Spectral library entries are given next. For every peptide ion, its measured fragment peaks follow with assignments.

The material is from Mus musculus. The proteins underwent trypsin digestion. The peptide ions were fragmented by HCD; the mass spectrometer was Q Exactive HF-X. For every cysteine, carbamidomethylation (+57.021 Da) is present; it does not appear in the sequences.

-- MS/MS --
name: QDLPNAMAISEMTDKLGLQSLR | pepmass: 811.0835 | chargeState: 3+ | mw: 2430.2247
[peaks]
  101.072 13% [a1]
  104.053 4% [immonium M]
  115.333 4%
  120.081 6%
  129.103 11%
  175.119 8% [y1]
  181.061 4%
  198.088 6%
  212.103 24% [internal-PN]
  216.098 8% [a2]
  226.083 20% [b2-H2O]
  227.067 13% [b2-NH3]
  243.134 5%
  244.093 75% [b2]
  283.141 18% [internal-PNA]
  294.145 5%
  321.157 4%
  329.183 4% [a3]
  339.167 17% [b3-H2O]
  340.149 9% [b3-NH3]
  357.177 53% [b3]
  371.193 9%
  375.236 6% [y3]
  414.181 7% [internal-PNAM]
  457.793 6% [y8^2]
  468.191 5%
  485.218 12% [internal-PNAMA]
  503.297 7% [y4]
  551.247 5% [b5-NH3]
  598.303 9% [internal-PNAMAI]
  622.284 16% [b6-NH3]
  631.352 5% [y11^2]
  673.402 28% [y6]
  692.362 32% [y19^3]
  730.054 6% [y20^3]
  739.387 23% [y13^2]
  739.880 19%
  786.487 16% [y7]
  795.929 15% [y14^2]
  799.407 6%
  805.080 47% [parent-H2O^3]
  823.372 4%
  831.450 28% [y15^2]
  839.456 5%
  896.970 26% [y16^2]
  914.581 11% [y8]
  932.487 24% [y17^2]
  938.522 4%
  989.511 20% [y18^2]
  994.998 4%
  995.494 6%
  1009.560 7%
  1029.036 5% [y19-H2O^2]
  1029.544 10% [y19-H2O^2 isotope]
  1030.024 8%
  1038.037 100% [y19^2]
  1094.584 13% [y20^2]
  1130.657 8% [y10]
  1137.625 5%
  1152.580 5%
  1261.695 7% [y11]
  1390.737 4% [y12]
  1477.770 14% [y13]
  1590.850 5% [y14]
Match confidence: 99%

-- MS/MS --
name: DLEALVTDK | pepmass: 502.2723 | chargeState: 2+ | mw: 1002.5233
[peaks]
  102.055 9% [immonium E]
  104.053 5%
  110.072 8%
  120.081 22%
  129.102 6% [y1-H2O]
  130.065 4%
  147.113 5% [y1]
  158.092 3%
  159.092 14%
  175.088 3%
  175.119 17%
  183.113 5%
  201.088 3%
  201.124 98% [a2]
  203.122 5%
  215.140 12%
  215.871 5%
  229.119 26% [b2]
  233.165 4%
  243.134 12%
  245.124 5%
  261.159 3%
  262.151 15%
  263.632 44%
  271.121 4%
  277.629 28%
  288.148 4%
  298.154 4%
  306.160 3%
  314.171 5% [internal-LEA]
  320.174 14%
  334.171 24%
  358.161 6% [b3]
  363.188 21% [y3]
  384.694 11%
  389.196 3%
  398.693 56%
  417.191 7%
  429.196 4% [b4]
  431.205 6%
  432.231 3%
  441.237 3%
  448.231 42%
  455.235 13%
  462.256 12% [y4]
  526.256 16%
  537.223 3%
  554.251 100%
  575.340 11% [y5]
  578.272 3%
  595.299 57%
  639.340 5%
  646.378 25% [y6]
  667.335 9%
  708.383 49%
  757.412 7% [y7-H2O]
  768.381 4%
  774.480 3%
  775.420 41% [y7]
  796.378 19%
  819.417 10%
  837.426 36%
  909.463 5%
  950.513 5%
Match confidence: 90%